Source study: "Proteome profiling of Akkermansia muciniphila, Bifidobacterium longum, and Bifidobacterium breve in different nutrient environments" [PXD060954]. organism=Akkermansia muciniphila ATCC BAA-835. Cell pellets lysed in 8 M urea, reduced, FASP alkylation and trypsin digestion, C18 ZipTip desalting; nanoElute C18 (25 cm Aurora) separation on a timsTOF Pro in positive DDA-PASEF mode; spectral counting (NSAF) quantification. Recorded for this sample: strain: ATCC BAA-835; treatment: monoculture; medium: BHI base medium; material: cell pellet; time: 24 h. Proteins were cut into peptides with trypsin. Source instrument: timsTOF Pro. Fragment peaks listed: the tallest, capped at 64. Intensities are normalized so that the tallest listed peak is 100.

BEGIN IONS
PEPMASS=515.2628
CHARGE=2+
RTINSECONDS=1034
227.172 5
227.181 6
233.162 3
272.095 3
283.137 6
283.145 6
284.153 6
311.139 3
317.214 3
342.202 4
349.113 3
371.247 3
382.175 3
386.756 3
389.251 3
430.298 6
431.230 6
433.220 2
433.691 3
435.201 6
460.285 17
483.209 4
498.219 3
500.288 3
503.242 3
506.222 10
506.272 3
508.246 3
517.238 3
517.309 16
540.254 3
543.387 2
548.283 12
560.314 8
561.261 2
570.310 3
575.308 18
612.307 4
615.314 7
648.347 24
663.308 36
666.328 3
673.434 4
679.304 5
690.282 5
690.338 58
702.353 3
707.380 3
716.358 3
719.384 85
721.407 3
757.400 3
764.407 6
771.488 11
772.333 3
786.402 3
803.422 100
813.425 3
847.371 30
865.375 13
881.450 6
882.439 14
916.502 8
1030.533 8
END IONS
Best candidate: FYAMQTLR, probability 0.99
Error: -0.3 ppm | Explained intensity: 25% | Protein: Hyalurononglucosaminidase (Amuc_0052, B2ULA9) | Protein's organism: Akkermansia muciniphila | Cleavage: one end was not made by the enzyme | Residues the ladder does not order: T6-R8
Peak annotations: 719.384 [y6+], 648.347 [y5+], 517.309 [y4+], 882.439 [y7+], 283.145 [a2+], 500.288 [y4-NH3+], 702.353 [y6-NH3+], 382.175 [b3+], 389.251 [y3+], 311.139 [b2+], 433.220 [y7-NH3++]